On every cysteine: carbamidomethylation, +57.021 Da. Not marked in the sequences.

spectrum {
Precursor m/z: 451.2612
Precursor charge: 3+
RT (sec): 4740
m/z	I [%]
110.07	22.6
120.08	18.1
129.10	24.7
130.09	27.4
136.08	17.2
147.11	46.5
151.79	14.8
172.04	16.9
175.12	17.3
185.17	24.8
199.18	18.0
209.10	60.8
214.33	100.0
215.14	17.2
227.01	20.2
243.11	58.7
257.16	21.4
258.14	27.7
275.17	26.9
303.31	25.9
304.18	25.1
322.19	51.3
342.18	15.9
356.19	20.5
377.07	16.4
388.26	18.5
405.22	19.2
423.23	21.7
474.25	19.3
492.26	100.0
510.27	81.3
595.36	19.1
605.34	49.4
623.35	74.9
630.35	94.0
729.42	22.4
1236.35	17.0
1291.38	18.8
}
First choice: HALTSLVNQIQK, confident
Modified residues: none
Elemental formula: C59H102N18O18
Precursor error: -0.1 ppm
Source protein: Uncharacterized protein (AWC38_SpisGene4292, A0A2B4SPA7)
Residues: 347-358
Precursor neutral mass: 1350.762 Da
Annotation:
ion	m/z
imm. H	110.07
y1-H2O	129.10
y1-NH3	130.09
y1	147.11
b2	209.10
internal LT	215.14
internal NQ	243.11
y2-H2O	257.16
y2-NH3	258.14
y2	275.17
b3-H2O	304.18
b3	322.19
internal VNQ	342.18
internal NQI	356.19
y3	388.26
b4-H2O	405.22
b4	423.23
b9-NH3++	474.25
b5-H2O	492.26
b5	510.27
a6	595.36
b6-H2O	605.34
b6	623.35
y5	630.35
y6	729.42

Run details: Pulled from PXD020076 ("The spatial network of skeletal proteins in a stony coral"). In terms of species, the sample is from Stylophora pistillata. Recorded for this sample: material: skeleton (cleaned skeletal powder); treatment: BS3 cross-linking; extract: EDTA-soluble skeletal organic matrix. Cleaved with trypsin. Instrument of acquisition: Q Exactive HF.